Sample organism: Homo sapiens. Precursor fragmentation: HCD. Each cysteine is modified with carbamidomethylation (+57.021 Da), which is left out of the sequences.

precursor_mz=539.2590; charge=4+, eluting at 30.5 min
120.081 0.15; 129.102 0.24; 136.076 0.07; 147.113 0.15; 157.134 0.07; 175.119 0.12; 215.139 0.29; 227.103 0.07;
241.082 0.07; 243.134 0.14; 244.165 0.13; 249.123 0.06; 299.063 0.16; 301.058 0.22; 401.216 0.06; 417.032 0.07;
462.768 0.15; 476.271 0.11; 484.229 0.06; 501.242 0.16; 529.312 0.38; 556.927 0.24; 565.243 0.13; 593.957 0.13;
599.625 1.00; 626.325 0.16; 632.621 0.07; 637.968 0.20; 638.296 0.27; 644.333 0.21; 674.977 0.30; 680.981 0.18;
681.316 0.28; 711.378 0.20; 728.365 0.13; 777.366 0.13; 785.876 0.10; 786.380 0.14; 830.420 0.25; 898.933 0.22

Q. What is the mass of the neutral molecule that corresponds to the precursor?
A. By the relation M = (m/z − 1.00728) × 4, M is 2153.007 Da.

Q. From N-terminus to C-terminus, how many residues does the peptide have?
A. 17 residues.

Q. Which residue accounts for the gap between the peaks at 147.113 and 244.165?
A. A difference of 97.052 is observed; it matches proline (P), residue mass 97.053.

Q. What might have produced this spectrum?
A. IEDPEDRKPEDWDERPK (99%)

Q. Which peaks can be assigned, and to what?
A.
- y1, 147.113
- y2, 244.165
- y4, 529.312
- y5, 644.333
- y6, 830.420
- y11^2+, 728.365
- y12^2+, 785.876
- y14^2+, 898.933
- y14^3+, 599.625
- y15^3+, 637.968
- y16^3+, 680.981
- b2, 243.134
- y1-H2O, 129.102
- y5-H2O, 626.325
- y12-NH3^2+, 777.366
- a2, 215.139
- internal PE, 227.103
- y16^3+ iso1, 681.316
- y12^2+ iso1, 786.380

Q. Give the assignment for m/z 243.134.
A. You are looking at b2 at m/z 243.134, which corresponds to the first 2 residues (IE), charge 1+.